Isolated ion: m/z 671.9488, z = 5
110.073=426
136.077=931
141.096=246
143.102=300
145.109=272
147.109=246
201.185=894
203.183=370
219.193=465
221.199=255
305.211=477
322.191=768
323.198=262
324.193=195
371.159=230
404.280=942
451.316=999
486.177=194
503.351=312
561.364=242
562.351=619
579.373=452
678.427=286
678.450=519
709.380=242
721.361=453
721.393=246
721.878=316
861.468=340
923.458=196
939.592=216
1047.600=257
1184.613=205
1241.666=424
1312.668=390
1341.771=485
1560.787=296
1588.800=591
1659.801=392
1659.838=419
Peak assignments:
mz,ion
451.316,y1 +K[iTRAQ8plex]
579.373,y2 +Q
678.450,y3 +V
721.393,y10^2
404.280,b1 +[iTRAQ8plex]-V
503.351,b2 +V
861.468,b5 +GWD
1184.613,b8 +VSH
1241.666,b9 +G
721.361,b11^2 +AE
1588.800,b12 +F
1659.838,b13 +A
561.364,y2-H2O
562.351,y2-NH3
110.073,imm. H
136.077,imm. Y
305.211,cleaved tag
Peptide: [iTRAQ8plex]-VVGWDVSHGAEFAPSADDGYTVIVQK[iTRAQ8plex]
Est. probability: 90%
Mods: an iTRAQ 8-plex tag on the N-terminus and an iTRAQ 8-plex tag on K26
Theoretical neutral mass: 3354.7346 Da
Share of listed intensity explained: 53%
Bonds covered: 12 of 25
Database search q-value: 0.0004
Measured neutral mass: 3354.708 Da

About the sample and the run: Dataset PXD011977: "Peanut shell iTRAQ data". The sample analysed here came from Arachis hypogaea. Conditions of this sample: run type: fraction series; material: shell; extract: high-pH reversed-phase peptide fraction; itraq channels: mixed treatment conditions. Digestion of the proteins employed trypsin. Recorded on TripleTOF 5600.